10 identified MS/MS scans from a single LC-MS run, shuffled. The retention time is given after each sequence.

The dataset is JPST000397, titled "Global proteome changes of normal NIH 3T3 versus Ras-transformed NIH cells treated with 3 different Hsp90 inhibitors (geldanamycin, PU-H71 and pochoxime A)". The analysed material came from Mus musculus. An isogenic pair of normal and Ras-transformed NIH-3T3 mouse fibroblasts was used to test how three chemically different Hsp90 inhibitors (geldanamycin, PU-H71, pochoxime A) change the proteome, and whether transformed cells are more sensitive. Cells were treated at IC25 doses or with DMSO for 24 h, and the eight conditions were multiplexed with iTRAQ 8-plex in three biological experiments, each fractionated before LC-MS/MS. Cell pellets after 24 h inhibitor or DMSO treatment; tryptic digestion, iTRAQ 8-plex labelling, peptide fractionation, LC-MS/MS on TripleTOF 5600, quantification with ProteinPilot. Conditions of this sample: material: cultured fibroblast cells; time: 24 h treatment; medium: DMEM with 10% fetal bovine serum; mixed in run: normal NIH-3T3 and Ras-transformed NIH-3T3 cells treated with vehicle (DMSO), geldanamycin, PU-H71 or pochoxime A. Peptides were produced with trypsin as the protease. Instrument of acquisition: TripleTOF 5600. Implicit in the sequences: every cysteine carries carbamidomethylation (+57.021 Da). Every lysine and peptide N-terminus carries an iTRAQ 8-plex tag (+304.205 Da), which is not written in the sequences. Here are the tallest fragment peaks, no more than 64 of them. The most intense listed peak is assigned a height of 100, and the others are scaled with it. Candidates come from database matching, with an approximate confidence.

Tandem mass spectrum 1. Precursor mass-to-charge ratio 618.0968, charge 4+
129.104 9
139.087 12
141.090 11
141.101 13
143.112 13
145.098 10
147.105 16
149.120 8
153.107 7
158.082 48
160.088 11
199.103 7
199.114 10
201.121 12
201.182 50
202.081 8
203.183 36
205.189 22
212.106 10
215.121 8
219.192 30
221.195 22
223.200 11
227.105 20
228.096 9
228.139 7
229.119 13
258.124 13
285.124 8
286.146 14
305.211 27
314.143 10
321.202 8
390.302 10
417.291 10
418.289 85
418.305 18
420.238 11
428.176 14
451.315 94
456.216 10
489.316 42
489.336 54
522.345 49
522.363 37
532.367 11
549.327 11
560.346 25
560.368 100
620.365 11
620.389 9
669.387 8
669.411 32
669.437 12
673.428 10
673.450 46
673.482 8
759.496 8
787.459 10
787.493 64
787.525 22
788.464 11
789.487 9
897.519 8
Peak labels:
| m/z | ion |
|---|---|
| 451.315 | y1 +K |
| 522.363 | y2 +A |
| 669.411 | y3 +F |
| 897.519 | y5 +DI |
| 418.289 | b1 +L |
| 489.336 | b2 +A |
| 560.368 | b3 +A |
| 673.450 | b4 +L |
| 787.493 | b5 +N |
| 390.302 | a1 |
| 532.367 | a3 |
| 759.496 | a5 |
| 428.176 | int(NPES) |
| 305.211 | whole tag |
Match: LAALNPESNTSGLDIFAK
Match confidence: 99%
Retention time: 47.5 min

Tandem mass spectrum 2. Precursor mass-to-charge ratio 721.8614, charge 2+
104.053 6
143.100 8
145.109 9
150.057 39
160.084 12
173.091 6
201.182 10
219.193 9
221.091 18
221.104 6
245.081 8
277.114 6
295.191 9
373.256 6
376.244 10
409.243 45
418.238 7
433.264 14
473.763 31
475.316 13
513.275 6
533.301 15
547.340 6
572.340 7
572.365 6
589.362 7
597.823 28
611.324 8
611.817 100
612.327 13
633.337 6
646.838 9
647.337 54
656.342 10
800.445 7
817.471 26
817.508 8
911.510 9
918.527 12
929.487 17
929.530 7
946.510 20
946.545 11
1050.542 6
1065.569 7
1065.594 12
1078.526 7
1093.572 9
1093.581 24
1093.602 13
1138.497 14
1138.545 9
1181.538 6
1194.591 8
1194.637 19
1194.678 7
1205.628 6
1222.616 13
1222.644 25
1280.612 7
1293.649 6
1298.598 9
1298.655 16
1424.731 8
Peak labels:
| m/z | ion |
|---|---|
| 150.057 | y1 +M |
| 221.091 | y2 +A |
| 433.264 | b1 +Q |
| 589.362 | b2 +R |
| 817.471 | b4 +ID |
| 409.243 | b4++ |
| 946.510 | b5 +E |
| 473.763 | b5++ |
| 1093.602 | b6 +F |
| 1222.644 | b7 +E |
| 611.817 | b7++ |
| 1293.649 | b8 +A |
| 647.337 | b8++ |
| 572.340 | b2-NH3 |
| 800.445 | b4-NH3 |
| 929.487 | b5-NH3 |
| 1205.628 | b7-NH3 |
| 918.527 | a5 |
| 1065.594 | a6 |
| 1194.637 | a7 |
| 277.114 | int(EF) |
| 104.053 | M immonium |
Match: QRIDEFEAM
Match confidence: 99%
Retention time: 29.4 min

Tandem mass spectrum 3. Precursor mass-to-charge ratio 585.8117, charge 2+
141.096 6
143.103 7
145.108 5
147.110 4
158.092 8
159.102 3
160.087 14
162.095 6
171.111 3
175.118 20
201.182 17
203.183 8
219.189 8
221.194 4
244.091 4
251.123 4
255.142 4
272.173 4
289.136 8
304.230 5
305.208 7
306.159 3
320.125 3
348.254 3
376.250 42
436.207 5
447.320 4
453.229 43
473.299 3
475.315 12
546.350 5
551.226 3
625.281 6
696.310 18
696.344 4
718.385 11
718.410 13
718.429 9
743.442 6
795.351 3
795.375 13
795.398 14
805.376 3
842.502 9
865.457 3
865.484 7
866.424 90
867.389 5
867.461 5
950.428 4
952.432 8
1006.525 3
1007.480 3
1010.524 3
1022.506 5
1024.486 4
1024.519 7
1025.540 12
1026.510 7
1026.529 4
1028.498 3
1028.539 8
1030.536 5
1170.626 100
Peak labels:
| m/z | ion |
|---|---|
| 175.118 | y1 +R |
| 306.159 | y2 +M |
| 453.229 | y3 +F |
| 625.281 | y5 +GD |
| 696.310 | y6 +A |
| 795.375 | y7 +V |
| 376.250 | b1 +A |
| 475.315 | b2 +V |
| 546.350 | b3 +A |
| 718.410 | b5 +GD |
| 865.484 | b6 +F |
| 158.092 | y1-NH3 |
| 289.136 | y2-NH3 |
| 436.207 | y3-NH3 |
| 551.226 | y4-NH3 |
| 348.254 | a1 |
| 447.320 | a2 |
| 1170.626 | precursor |
| 244.091 | int(AGD) |
| 320.125 | int(GDF) |
Match: AVAGDFMR
Match confidence: 99%
Retention time: 26.1 min

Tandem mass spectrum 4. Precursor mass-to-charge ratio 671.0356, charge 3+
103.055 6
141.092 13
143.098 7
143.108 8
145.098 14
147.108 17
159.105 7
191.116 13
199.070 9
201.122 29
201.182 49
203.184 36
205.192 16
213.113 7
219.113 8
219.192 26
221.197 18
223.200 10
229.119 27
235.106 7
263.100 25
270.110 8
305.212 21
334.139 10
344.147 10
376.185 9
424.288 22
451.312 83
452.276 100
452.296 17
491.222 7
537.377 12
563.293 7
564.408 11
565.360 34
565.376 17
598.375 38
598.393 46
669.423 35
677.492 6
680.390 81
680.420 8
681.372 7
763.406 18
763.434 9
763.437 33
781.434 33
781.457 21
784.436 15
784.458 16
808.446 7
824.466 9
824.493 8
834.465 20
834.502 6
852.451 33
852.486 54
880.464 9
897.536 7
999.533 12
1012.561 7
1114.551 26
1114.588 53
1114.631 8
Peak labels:
| m/z | ion |
|---|---|
| 451.312 | y1 +K |
| 598.393 | y2 +F |
| 669.423 | y3 +A |
| 784.458 | y4 +D |
| 897.536 | y5 +L |
| 1012.561 | y6 +D |
| 452.276 | b1 +F |
| 565.360 | b2 +L |
| 680.390 | b3 +D |
| 781.434 | b4 +T |
| 852.486 | b5 +A |
| 999.533 | b6 +F |
| 1114.588 | b7 +D |
| 763.434 | b4-H2O |
| 834.465 | b5-H2O |
| 424.288 | a1 |
| 537.377 | a2 |
| 191.116 | int(AF-CO) |
| 201.122 | int(LD-CO) |
| 219.113 | int(AF) |
| 229.119 | int(LD) |
| 235.106 | int(FD-CO) |
| 263.100 | int(FD) |
| 334.139 | int(AFD) |
| 344.147 | int(DLD) |
| 376.185 | int(FDL) |
| 305.212 | whole tag |
Match: FLDTAFDLDAFK
Match confidence: 99%
Retention time: 52.1 min

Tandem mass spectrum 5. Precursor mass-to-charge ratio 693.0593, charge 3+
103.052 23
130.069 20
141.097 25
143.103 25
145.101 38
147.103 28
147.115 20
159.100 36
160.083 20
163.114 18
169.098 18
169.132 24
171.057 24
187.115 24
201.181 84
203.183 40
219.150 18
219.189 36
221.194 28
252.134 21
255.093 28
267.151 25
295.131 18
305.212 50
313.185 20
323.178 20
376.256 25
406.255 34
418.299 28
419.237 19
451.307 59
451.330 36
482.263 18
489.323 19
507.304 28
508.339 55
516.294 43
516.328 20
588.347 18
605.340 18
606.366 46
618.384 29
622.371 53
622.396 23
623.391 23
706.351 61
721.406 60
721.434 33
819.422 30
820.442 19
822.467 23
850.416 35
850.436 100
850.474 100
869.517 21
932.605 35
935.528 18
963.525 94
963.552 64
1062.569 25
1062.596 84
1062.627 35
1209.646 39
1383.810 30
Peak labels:
| m/z | ion |
|---|---|
| 451.307 | y1 +K |
| 508.339 | y2 +G |
| 622.371 | y3 +N |
| 721.434 | y4 +V |
| 406.255 | b1 +T |
| 507.304 | b2 +T |
| 606.366 | b3 +V |
| 721.406 | b4 +D |
| 850.436 | b5 +E |
| 963.525 | b6 +L |
| 1062.596 | b7 +V |
| 1209.646 | b8 +F |
| 605.340 | y3-NH3 |
| 935.528 | a6 |
| 305.212 | whole tag |
Match: TTVDELVFFVNGK
Match confidence: 99%
Retention time: 48.3 min

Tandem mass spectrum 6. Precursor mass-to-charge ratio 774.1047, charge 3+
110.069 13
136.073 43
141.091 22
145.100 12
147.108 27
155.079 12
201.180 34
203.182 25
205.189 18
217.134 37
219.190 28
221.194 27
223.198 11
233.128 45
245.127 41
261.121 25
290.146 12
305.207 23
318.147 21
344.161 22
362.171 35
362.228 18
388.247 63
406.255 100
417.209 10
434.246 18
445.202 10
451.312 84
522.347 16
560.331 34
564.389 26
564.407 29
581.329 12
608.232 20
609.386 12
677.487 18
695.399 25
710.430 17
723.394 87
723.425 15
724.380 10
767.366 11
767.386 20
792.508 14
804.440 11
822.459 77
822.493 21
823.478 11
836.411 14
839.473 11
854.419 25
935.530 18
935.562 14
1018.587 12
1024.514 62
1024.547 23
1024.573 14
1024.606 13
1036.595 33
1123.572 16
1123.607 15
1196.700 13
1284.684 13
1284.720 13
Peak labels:
| m/z | ion |
|---|---|
| 451.312 | y1 +K |
| 564.407 | y2 +L |
| 677.487 | y3 +L |
| 792.508 | y4 +D |
| 1024.606 | y6 +TM |
| 1284.720 | y8 +PY |
| 406.255 | b1 +T |
| 560.331 | b3 +PG |
| 723.394 | b4 +Y |
| 822.459 | b5 +V |
| 935.562 | b6 +I |
| 1036.595 | b7 +T |
| 388.247 | y4-NH3++ |
| 804.440 | b5-H2O |
| 1018.587 | b7-H2O |
| 695.399 | a4 |
| 344.161 | int(TPY-H2O) |
| 362.171 | int(TPY) |
| 417.209 | int(PGYV) |
| 608.232 | int(PYTMD) |
| 136.073 | Y immonium |
Match: TPGYVITPYTMDLLK
Match confidence: 99%
Retention time: 46.4 min

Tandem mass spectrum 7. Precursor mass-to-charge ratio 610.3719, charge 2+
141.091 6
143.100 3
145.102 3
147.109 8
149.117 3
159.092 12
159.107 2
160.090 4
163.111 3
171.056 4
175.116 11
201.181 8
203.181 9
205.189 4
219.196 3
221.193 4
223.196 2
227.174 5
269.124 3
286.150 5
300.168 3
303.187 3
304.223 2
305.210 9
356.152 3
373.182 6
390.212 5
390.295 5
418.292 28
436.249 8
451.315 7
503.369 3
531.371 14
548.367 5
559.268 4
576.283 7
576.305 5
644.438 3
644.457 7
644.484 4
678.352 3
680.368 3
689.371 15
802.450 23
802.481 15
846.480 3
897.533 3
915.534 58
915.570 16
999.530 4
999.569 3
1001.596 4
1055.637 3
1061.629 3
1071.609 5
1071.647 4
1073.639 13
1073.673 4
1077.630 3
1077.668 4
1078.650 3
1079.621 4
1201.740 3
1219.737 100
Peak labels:
| m/z | ion |
|---|---|
| 175.116 | y1 +R |
| 390.212 | y3 +SQ |
| 576.283 | y4 +W |
| 689.371 | y5 +L |
| 802.450 | y6 +L |
| 418.292 | b1 +L |
| 531.371 | b2 +L |
| 644.457 | b3 +L |
| 286.150 | y2-NH3 |
| 373.182 | y3-NH3 |
| 390.295 | a1 |
| 1219.737 | precursor |
| 159.092 | W immonium |
| 305.210 | whole tag |
Match: LLLWSQR
Match confidence: 98%
Retention time: 40.8 min

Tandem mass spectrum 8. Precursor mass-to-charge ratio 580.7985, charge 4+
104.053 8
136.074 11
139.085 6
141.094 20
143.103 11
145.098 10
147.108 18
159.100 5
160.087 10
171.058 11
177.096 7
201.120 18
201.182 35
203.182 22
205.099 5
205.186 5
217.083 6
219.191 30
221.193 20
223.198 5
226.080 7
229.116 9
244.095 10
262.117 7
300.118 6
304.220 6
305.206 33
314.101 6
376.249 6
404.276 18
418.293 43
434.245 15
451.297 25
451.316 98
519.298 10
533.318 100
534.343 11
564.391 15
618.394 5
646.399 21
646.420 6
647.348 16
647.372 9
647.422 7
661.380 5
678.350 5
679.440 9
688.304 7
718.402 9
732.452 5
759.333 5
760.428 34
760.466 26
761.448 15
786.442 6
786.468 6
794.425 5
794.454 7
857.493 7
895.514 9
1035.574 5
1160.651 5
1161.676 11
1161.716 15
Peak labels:
| m/z | ion |
|---|---|
| 451.316 | y1 +K |
| 564.391 | y2 +L |
| 679.440 | y3 +D |
| 794.454 | y4 +D |
| 895.514 | y5 +T |
| 418.293 | b1 +I |
| 533.318 | b2 +D |
| 646.399 | b3 +I |
| 104.053 | M immonium |
Match: IDINMSGFNETDDLK
Match confidence: 99%
Retention time: 40.4 min

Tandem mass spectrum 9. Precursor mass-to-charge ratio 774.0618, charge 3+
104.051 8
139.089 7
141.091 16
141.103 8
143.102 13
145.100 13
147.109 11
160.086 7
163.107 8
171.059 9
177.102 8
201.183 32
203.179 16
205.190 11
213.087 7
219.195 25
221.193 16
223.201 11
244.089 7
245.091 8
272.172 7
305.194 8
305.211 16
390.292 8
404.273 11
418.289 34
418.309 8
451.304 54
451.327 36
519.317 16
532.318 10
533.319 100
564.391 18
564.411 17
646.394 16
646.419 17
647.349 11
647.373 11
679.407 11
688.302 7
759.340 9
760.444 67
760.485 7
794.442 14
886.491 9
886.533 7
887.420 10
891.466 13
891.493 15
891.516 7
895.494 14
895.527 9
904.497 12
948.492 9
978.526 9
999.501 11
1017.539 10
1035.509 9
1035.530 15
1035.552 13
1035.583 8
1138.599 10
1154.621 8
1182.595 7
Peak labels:
| m/z | ion |
|---|---|
| 451.327 | y1 +K |
| 564.411 | y2 +L |
| 794.442 | y4 +DD |
| 895.494 | y5 +T |
| 1138.599 | y7 +NE |
| 418.289 | b1 +I |
| 533.319 | b2 +D |
| 646.419 | b3 +I |
| 760.444 | b4 +N |
| 891.493 | b5 +M |
| 978.526 | b6 +S |
| 1035.552 | b7 +G |
| 1182.595 | b8 +F |
| 1017.539 | b7-H2O |
| 1154.621 | a8 |
| 104.051 | M immonium |
| 305.211 | whole tag |
Match: IDINMSGFNETDDLK
Match confidence: 99%
Retention time: 40.5 min

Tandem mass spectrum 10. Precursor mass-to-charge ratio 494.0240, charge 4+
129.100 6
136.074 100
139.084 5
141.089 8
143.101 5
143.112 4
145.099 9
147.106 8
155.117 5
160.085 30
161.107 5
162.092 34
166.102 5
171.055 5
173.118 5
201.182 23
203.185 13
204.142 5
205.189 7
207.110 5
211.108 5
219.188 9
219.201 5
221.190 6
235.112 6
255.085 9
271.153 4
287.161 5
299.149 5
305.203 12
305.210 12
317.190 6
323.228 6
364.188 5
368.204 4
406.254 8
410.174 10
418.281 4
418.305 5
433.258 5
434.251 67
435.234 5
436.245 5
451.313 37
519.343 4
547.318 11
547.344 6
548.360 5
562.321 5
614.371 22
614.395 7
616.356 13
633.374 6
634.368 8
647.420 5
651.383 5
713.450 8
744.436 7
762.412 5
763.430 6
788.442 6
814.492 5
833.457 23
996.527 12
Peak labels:
| m/z | ion |
|---|---|
| 451.313 | y1 +K |
| 614.371 | y2 +Y |
| 713.450 | y3 +V |
| 814.492 | y4 +T |
| 434.251 | b1 +E |
| 547.344 | b2 +I |
| 634.368 | b3 +S |
| 762.412 | b4 +Q |
| 833.457 | b5 +A |
| 996.527 | b6 +Y |
| 616.356 | b3-H2O |
| 406.254 | a1 |
| 519.343 | a2 |
| 136.074 | Y immonium |
| 305.210 | whole tag |
Match: EISQAYYTVYK
Match confidence: 99%
Retention time: 33.8 min